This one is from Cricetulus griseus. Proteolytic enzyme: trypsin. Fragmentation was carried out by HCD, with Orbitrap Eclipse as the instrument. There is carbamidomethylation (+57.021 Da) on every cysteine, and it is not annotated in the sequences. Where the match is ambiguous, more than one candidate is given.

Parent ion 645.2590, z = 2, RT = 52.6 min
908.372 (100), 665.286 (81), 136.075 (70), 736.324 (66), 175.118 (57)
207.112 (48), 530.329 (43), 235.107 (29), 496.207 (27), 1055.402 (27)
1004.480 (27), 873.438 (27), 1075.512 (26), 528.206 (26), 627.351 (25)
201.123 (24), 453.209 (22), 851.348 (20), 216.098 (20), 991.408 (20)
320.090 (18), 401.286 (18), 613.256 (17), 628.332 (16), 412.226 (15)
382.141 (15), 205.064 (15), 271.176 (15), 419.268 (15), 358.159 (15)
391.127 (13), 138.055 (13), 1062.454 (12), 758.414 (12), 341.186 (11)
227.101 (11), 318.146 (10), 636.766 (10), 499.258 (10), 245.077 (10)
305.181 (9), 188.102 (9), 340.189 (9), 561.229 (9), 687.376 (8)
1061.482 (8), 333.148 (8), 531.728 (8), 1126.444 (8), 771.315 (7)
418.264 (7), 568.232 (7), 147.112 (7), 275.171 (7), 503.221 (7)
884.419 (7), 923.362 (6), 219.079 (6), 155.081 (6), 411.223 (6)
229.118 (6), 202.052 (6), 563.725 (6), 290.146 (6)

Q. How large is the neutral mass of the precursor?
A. With 1.00728 as the proton mass, (m/z − 1.00728) × 2 = 1288.503 Da.

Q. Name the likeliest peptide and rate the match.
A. YAM[+15.9949]GDAPDYDR (prob. 99%)

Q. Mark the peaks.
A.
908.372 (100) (y8), 665.286 (81) (y5), 136.075 (70) (imm Y), 736.324 (66) (y6), 175.118 (57) (y1)
207.112 (48) (a2), 530.329 (43) (unknown), 235.107 (29) (b2), 496.207 (27) (y9-CH4SO++), 1055.402 (27) (y9)
1004.480 (27) (unknown), 873.438 (27) (unknown), 1075.512 (26) (unknown), 528.206 (26) (y9++), 627.351 (25) (unknown)
201.123 (24) (unknown), 453.209 (22) (y3), 851.348 (20) (y7), 216.098 (20) (unknown), 991.408 (20) (y9-CH4SO)
320.090 (18) (M[+15.9949]GD internal), 401.286 (18) (unknown), 613.256 (17) (p-CH4SO++), 628.332 (16) (unknown), 412.226 (15) (unknown)
382.141 (15) (b3), 205.064 (15) (M[+15.9949]G internal), 271.176 (15) (unknown), 419.268 (15) (unknown), 358.159 (15) (unknown)
391.127 (13) (AM[+15.9949]GD internal), 138.055 (13) (unknown), 1062.454 (12) (unknown), 758.414 (12) (unknown), 341.186 (11) (unknown)
227.101 (11) (unknown), 318.146 (10) (b3-CH4SO), 636.766 (10) (unknown), 499.258 (10) (unknown), 245.077 (10) (unknown)
305.181 (9) (unknown), 188.102 (9) (unknown), 340.189 (9) (unknown), 561.229 (9) (b6-CH4SO), 687.376 (8) (unknown)
1061.482 (8) (unknown), 333.148 (8) (y5++), 531.728 (8) (y10-CH4SO++), 1126.444 (8) (y10), 771.315 (7) (unknown)
418.264 (7) (unknown), 568.232 (7) (y4), 147.112 (7) (unknown), 275.171 (7) (unknown), 503.221 (7) (unknown)
884.419 (7) (unknown), 923.362 (6) (unknown), 219.079 (6) (AM[+15.9949] internal), 155.081 (6) (unknown), 411.223 (6) (unknown)
229.118 (6) (unknown), 202.052 (6) (unknown), 563.725 (6) (y10++), 290.146 (6) (y2)
Apparently also in the isolation window: NTAMDAQEALAR [z=2] - b2 216.098, y6 687.376, y7 758.414, y8 873.438, y9 1004.480, y10 1075.512